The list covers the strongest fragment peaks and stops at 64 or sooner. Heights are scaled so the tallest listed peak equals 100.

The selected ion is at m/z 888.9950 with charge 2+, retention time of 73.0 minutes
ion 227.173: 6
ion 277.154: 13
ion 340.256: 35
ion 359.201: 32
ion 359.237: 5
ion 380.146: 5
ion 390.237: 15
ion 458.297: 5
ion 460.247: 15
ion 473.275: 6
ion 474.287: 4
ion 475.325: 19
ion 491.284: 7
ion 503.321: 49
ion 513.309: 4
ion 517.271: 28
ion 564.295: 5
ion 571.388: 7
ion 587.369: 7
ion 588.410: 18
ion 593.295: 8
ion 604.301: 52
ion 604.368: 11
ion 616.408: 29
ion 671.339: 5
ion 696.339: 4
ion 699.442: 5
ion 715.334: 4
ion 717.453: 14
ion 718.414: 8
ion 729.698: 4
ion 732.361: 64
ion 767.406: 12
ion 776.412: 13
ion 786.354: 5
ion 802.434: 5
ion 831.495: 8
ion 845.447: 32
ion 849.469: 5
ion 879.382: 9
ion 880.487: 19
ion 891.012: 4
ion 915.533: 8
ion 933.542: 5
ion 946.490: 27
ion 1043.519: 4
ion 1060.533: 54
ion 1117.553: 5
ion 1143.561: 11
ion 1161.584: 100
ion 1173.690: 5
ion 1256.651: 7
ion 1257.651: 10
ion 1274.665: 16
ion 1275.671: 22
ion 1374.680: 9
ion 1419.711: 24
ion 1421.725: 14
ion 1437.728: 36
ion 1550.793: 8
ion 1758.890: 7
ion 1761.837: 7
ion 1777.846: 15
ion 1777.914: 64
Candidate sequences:
#1 LLIYLTNTLQSGTPSR [99%]
Modified residues: none | Molecular formula: C79H133N21O25 | Precursor mass error: -1.5 ppm | Matched intensity: 75% | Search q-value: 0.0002 | Source protein: Ig-like domain-containing protein (A0A8C1XYG4) | Position in protein: 70-85
Matched peaks: b2 (227.173) | internal-IY (277.154) | b3 (340.256) | y3 (359.201) | internal-LIY (390.237) | y4 (460.247) | a4 (475.325) | internal-IYLT (491.284) | b4 (503.321) | y5 (517.271) | a5 (588.410) | y6 (604.301) | b5 (616.408) | b6-H2O (699.442) | y7-NH3 (715.334) | b6 (717.453) | y7 (732.361) | y14-NH3++ (767.406) | b7 (831.495) | y8 (845.447) | parent-NH3++ (880.487) | y9 (946.490) | y10-NH3 (1043.519) | y10 (1060.533) | y11-H2O (1143.561) | y11 (1161.584) | b10 (1173.690) | y12-H2O (1256.651) | y12-NH3 (1257.651) | y12 (1274.665) | y12 13C (1275.671) | y13-H2O (1419.711) | y13 (1437.728) | y14 (1550.793)

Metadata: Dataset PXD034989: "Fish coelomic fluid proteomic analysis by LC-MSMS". The proteins had been digested by trypsin. The data come from timsTOF Pro.